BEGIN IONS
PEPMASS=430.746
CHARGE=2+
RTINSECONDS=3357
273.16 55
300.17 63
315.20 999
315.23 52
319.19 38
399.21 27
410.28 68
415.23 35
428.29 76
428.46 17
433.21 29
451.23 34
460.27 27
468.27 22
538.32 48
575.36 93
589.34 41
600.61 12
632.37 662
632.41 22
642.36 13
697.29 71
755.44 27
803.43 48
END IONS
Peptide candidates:
1) DLGFIPAK | high
Molecular formula: C41H65N9O11; Calculated mass: 859.4804 Da; Bond coverage: 4 of 7; Measured neutral mass: 859.477 Da; Residues the ladder does not order: D1-L2, P6-K8
Fragment matches:
315.20,y3
415.23,internal GFIP
428.29,y4
433.21,b4
575.36,y5
632.37,y6

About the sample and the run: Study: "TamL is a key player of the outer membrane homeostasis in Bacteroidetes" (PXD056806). Sample origin: Flavobacterium johnsoniae. Experimental condition: medium: CYE medium. For digestion, trypsin was used. Source instrument: timsTOF Pro.